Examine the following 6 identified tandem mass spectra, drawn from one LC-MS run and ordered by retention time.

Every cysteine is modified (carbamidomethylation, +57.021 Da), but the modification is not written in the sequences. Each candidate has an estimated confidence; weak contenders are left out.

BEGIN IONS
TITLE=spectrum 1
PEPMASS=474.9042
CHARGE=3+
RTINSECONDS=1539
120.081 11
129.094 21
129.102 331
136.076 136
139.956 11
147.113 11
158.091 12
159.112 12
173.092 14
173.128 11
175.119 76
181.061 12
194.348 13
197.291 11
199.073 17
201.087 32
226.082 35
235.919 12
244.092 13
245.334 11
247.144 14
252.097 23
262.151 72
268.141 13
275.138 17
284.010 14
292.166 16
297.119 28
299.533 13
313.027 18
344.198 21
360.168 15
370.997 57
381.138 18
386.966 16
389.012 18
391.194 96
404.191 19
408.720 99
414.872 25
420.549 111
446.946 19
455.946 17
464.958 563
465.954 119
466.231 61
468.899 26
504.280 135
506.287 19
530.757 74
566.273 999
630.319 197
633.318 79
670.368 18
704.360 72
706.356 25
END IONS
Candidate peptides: {"YKAEDEVQRER": "strong, 90%"}
Annotation:
136.08  immonium Y
158.09  y1-NH3
173.09  internal-AE-CO
175.12  y1
201.09  internal-AE
275.14  b2-NH3
292.17  b2
344.20  y5²⁺
408.72  y6²⁺
420.55  y10³⁺
466.23  y7²⁺
468.90  precursor-H2O³⁺
530.76  y8²⁺
566.27  y9²⁺
630.32  y10²⁺
670.37  y5-NH3

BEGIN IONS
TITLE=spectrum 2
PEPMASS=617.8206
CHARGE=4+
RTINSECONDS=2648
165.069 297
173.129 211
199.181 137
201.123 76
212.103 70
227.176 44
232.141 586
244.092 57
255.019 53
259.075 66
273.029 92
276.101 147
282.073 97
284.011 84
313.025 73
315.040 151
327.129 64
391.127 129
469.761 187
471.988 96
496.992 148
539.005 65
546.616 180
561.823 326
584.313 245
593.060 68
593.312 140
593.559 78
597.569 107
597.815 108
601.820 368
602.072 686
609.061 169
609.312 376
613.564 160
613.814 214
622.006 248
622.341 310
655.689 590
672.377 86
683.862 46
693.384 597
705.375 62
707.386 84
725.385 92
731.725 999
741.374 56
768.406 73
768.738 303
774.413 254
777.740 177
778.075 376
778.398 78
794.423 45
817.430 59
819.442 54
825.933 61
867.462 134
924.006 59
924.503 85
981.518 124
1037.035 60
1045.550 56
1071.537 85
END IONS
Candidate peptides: {"M(ox)QDLTLIRDEDALPLQRPDGR": "very strong, 99%"}
Annotation:
199.18  internal-LI-CO
212.10  b2-CH4SO
227.18  internal-LI
232.14  y2
244.09  internal-QD
259.08  b2-NH3
276.10  b2
327.13  b3-CH4SO
391.13  b3
469.76  y8²⁺
546.62  y14³⁺
561.82  y10²⁺
584.31  y15³⁺
601.82  precursor-CH4SO⁴⁺
602.07  precursor-CH4SO⁴⁺ isotope
613.56  precursor-NH3⁴⁺
613.81  precursor-NH3⁴⁺ isotope
622.01  y16³⁺
622.34  y16³⁺ isotope
655.69  y17³⁺
683.86  y12²⁺
693.38  y18³⁺
707.39  internal-PLQRPD
731.73  y19³⁺
741.37  y13²⁺
774.41  y20³⁺

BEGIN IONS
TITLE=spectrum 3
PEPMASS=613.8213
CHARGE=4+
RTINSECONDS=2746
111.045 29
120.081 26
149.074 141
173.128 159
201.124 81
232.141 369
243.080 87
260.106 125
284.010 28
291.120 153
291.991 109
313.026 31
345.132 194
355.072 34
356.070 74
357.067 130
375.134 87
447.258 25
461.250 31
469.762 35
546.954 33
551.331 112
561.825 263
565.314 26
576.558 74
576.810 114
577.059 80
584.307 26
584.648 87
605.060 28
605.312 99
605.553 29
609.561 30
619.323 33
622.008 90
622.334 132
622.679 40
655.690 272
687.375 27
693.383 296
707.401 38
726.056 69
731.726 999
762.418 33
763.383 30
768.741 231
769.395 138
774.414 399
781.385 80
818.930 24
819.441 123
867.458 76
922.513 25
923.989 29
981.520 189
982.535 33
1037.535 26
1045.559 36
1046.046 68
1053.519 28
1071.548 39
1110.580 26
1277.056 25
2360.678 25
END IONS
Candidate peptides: {"MQDLTLIRDEDALPLQRPDGR": "strong, 90%"}
Annotation:
232.14  y2
243.08  b2-NH3
260.11  b2
375.13  b3
461.25  y8-NH3²⁺
469.76  y8²⁺
561.83  y10²⁺
584.31  y15³⁺
609.56  precursor-NH3⁴⁺
622.01  y16³⁺
655.69  y17³⁺
693.38  y18³⁺
731.73  y19³⁺
774.41  y20³⁺
867.46  y15-NH3²⁺
923.99  y16-NH3²⁺

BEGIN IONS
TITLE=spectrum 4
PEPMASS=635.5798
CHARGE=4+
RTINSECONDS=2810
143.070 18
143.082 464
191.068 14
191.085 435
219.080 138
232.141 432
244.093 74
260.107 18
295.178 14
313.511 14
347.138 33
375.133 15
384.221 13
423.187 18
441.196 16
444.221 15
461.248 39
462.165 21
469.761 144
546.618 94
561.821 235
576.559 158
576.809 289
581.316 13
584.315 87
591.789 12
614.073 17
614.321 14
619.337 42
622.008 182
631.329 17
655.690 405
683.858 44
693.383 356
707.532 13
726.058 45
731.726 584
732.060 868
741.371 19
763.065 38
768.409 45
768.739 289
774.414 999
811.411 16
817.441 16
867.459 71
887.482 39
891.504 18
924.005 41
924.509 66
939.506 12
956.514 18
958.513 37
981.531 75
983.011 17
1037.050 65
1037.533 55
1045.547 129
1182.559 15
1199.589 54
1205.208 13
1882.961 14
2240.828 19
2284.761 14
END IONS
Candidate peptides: {"SMQDLTLIRDEDALPLQRPDGR": "very strong, 99%"}
Annotation:
191.09  a2
219.08  b2
232.14  y2
244.09  internal-QD
260.11  internal-MQ
313.51  y8³⁺
347.14  b3
375.13  internal-MQD
444.22  y4
461.25  y8-NH3²⁺
462.17  b4
469.76  y8²⁺
546.62  y14³⁺
561.82  y10²⁺
584.32  y15³⁺
619.34  y11²⁺
622.01  y16³⁺
631.33  precursor-NH3⁴⁺
655.69  y17³⁺
683.86  y12²⁺
693.38  y18³⁺
731.73  b19³⁺
732.06  b19³⁺ isotope
741.37  y13²⁺
774.41  y20³⁺
867.46  y15-NH3²⁺

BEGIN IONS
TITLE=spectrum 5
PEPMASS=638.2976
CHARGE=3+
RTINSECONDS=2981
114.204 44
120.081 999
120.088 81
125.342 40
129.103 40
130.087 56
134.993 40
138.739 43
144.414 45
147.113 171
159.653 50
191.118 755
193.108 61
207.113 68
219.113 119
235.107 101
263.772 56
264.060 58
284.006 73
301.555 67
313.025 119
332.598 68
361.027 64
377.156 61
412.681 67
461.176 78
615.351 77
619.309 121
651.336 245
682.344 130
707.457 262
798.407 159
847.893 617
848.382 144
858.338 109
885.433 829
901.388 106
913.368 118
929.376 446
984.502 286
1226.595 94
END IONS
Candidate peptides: {"AFDTDHNGAVSFEDFIK": "very strong, 99%"}
Annotation:
120.08  immonium F
129.10  y1-H2O
130.09  y1-NH3
147.11  y1
191.12  a2
207.11  internal-SF-CO
219.11  b2
235.11  internal-SF
651.34  y5
682.34  y12²⁺
798.41  y6
847.89  y15²⁺
858.34  b8
885.43  y7
929.38  b9
984.50  y8
1226.60  y11

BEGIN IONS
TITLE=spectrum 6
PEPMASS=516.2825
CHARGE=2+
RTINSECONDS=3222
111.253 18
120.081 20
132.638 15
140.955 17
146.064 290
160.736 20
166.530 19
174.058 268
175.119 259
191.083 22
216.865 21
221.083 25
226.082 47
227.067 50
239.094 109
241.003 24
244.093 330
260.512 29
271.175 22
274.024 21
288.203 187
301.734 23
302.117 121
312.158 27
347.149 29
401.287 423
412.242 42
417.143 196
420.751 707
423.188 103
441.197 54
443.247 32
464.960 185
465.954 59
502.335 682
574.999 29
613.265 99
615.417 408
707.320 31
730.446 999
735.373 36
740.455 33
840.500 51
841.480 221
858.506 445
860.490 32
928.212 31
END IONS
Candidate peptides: {"(ac)-MQDLTLIR": "very strong, 99%"}
Annotation:
146.06  a1
174.06  b1
175.12  y1
244.09  internal-QD
271.18  y2-NH3
288.20  y2
302.12  b2
401.29  y3
417.14  b3
420.75  y7-H2O²⁺
502.34  y4
613.27  b5-H2O
615.42  y5
730.45  y6
840.50  y7-H2O
841.48  y7-NH3
858.51  y7

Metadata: The sample under study is from Homo sapiens. The method of fragmentation was HCD.